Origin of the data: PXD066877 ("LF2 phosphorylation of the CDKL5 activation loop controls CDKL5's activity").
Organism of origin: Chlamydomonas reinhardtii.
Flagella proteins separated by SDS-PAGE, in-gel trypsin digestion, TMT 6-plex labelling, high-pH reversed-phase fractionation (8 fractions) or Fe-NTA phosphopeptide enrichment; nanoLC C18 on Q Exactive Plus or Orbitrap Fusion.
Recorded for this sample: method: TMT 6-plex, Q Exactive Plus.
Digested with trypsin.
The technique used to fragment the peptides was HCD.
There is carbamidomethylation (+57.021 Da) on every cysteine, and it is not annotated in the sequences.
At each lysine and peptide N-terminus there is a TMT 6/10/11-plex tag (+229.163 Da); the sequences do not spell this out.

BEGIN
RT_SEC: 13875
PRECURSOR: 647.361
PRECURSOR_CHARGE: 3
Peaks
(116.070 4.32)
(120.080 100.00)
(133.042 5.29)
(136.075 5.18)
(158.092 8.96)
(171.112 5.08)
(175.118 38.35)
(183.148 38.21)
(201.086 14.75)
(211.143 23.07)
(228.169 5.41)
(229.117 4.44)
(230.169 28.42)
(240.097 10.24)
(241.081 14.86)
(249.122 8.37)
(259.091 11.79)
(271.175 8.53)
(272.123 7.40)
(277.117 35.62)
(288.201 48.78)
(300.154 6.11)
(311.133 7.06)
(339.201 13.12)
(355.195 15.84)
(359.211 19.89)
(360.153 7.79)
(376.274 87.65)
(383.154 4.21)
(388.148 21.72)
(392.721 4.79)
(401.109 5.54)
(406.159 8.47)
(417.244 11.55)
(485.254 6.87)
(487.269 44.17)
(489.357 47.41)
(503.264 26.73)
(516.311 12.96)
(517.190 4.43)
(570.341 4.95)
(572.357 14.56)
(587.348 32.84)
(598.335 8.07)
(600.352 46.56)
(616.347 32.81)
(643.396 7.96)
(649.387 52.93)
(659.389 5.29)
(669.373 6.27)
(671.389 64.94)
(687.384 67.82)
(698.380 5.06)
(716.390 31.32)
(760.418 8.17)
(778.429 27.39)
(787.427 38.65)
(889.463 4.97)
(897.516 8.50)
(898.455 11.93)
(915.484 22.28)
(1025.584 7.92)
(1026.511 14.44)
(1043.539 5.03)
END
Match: EQLAP(+15.99)LQQAEAVEIR (prob. 50%)
Observed mass: 1939.061 Da
Ion assignments: y1 +R (175.118); y2 +I (288.201); y3 +E (417.244); y4 +V (516.311); y5 +A (587.348); y6 +E (716.390); y7 +A (787.427); y8 +Q (915.484); y9 +Q (1043.539); b1 +E (359.211); b2 +Q (487.269); b3 +L (600.352); b4 +A (671.389); b6 +P(+15.99)L (897.516); b7 +Q (1025.584); y1-NH3 (158.092); y2-NH3 (271.175); y6-H2O (698.380); y8-NH3 (898.455); y9-NH3 (1026.511); a3 (572.357); a4 (643.396); int AEA (272.123); int EAV (300.154); int P(+15.99)LQ (355.195); intact tag (230.169)